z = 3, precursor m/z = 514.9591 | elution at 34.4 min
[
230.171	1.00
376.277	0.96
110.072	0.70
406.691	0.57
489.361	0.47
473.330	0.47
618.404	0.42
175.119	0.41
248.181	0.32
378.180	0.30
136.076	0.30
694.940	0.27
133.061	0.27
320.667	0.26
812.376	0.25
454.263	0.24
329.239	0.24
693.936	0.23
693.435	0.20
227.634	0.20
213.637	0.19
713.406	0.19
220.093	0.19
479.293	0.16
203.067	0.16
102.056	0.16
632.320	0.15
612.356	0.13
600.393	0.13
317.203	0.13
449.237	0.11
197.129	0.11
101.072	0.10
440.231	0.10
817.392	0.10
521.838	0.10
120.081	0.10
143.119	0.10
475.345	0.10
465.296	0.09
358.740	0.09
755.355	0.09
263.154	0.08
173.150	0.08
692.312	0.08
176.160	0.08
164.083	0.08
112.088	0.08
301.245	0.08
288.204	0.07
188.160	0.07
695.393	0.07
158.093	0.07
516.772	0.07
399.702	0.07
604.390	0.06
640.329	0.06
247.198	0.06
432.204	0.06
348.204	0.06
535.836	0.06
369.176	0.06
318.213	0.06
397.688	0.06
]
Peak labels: {"376.28": "y1", "489.36": "y2", "618.40": "y3", "317.20": "b1", "454.26": "b2", "227.63": "b2++", "263.15": "b3++", "640.33": "b4", "320.67": "b4++", "755.36": "b5", "378.18": "b5++", "812.38": "b6", "406.69": "b6++", "600.39": "y3-H2O", "369.18": "b5-H2O++", "397.69": "b6-H2O++", "102.06": "imm(E)", "110.07": "imm(H)", "230.17": "tag ion"}
Top candidate: [TMT6plex]-SHADDGIELK[TMT6plex]
Certainty: firm, 99%
Chemical formula: C61[13C]8H113N15[15N]2O22
Theoretical neutral mass: 1541.8455 Da
Precursor mass error: +6.4 ppm
Matched intensity: 49%
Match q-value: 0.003
Protein: Protein LYRIC (LOC100694567, I3KHV4)
Location: 80-89
Measured neutral mass: 1541.855 Da
Termini: one end was not made by the enzyme
Residues whose order the peaks leave open: none

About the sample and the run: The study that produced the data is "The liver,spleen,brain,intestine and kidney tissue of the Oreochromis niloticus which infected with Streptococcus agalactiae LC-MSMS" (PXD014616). Sample source (organism): Oreochromis niloticus niloticus. Sample conditions: fraction: 5. Proteolytic enzyme: trypsin. Acquired on Q Exactive with HCD.